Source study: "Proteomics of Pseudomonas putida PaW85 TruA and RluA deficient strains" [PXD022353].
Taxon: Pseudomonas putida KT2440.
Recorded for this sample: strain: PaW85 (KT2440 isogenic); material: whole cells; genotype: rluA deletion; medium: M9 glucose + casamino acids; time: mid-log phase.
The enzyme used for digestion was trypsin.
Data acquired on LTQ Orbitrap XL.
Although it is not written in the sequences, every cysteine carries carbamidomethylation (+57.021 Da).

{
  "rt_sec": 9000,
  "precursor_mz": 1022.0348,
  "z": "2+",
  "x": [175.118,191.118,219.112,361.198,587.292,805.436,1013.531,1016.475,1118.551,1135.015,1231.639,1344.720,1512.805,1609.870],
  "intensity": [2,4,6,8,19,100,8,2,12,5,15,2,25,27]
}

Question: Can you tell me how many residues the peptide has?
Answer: 18 residues long.

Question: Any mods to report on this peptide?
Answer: No, there is none to report.

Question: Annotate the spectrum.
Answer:
805.436  y14++
1609.870  y14
1512.805  y13
587.292  y4
1231.639  y10
1118.551  y9
361.198  y2
219.112  b2
191.118  a2
175.118  y1
1344.720  y11

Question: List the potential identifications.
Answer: AFTNPPAILTSTNKPEWR
ID confidence: high

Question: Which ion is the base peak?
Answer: That peak, m/z 805.436, is y14++: the last 14 residues (PPAILTSTNKPEWR), charge 2+.

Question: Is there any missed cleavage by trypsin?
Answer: Missed cleavages: none.

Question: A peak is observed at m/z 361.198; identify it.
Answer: m/z 361.198 is identified as y2, representing the last 2 residues (WR), charge 1+.

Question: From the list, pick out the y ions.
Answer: y1, y2, y4, y9, y10, y11, y13 and y14.